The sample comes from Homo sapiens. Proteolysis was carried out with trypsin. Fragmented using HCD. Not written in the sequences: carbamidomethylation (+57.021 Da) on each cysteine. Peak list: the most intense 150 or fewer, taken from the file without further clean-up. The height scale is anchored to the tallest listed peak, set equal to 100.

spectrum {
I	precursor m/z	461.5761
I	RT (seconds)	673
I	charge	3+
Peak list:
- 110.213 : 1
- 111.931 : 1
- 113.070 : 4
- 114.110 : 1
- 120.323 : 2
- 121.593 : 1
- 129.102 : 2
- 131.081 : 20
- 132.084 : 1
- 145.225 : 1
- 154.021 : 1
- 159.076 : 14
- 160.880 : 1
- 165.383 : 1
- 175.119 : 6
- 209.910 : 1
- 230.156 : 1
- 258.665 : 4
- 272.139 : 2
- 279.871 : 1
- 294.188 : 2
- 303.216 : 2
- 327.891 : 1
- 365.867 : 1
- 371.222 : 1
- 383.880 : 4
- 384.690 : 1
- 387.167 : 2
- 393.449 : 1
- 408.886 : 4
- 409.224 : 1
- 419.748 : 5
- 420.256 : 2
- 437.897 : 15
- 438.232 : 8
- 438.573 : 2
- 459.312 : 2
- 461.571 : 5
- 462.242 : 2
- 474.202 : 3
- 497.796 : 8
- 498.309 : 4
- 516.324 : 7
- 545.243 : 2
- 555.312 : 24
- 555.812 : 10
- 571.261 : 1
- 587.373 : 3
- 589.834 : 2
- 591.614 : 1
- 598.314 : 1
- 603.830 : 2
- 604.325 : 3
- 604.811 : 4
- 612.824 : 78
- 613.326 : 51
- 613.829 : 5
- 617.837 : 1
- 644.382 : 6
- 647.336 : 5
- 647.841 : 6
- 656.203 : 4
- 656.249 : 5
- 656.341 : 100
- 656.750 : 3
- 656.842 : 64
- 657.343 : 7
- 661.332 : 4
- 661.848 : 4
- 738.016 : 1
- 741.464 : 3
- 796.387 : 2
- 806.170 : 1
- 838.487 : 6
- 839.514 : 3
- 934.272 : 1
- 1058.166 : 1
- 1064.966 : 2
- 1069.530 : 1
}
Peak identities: {"175.12": "y(1)", "303.22": "y(2)", "459.31": "y(4)", "230.16": "y(4)²⁺", "516.32": "y(5)", "258.67": "y(5)²⁺", "294.19": "y(6)²⁺", "644.38": "y(7)", "371.22": "y(8)²⁺", "838.49": "y(9)", "419.75": "y(9)²⁺", "497.80": "y(10)²⁺", "555.31": "y(11)²⁺", "612.82": "y(12)²⁺", "408.89": "y(12)³⁺", "656.34": "y(13)²⁺", "437.90": "y(13)³⁺", "159.08": "b(2)", "604.81": "b(13)²⁺", "603.83": "y(12)-H2O²⁺", "647.34": "y(13)-H2O²⁺", "131.08": "a(2)", "132.08": "a(2) iso1", "409.22": "y(12)³⁺ iso1", "438.23": "y(13)³⁺ iso1", "555.81": "y(11)²⁺ iso1", "613.33": "y(12)²⁺ iso1", "613.83": "y(12)²⁺ iso2", "647.84": "y(13)-H2O²⁺ iso1", "656.84": "y(13)²⁺ iso1", "657.34": "y(13)²⁺ iso2"}
Candidate peptides:
* ASN[Deamidated]DRPPGAGGVKR - 99%
Molecular formula: C56H95N21O20
Calculated monoisotopic mass: 1381.7062 Da
Error: +0.2 ppm
Share of listed intensity explained: 83%
Species: Homo sapiens
Observed mass: 1381.706 Da
Stretches of unproven order: G11-V12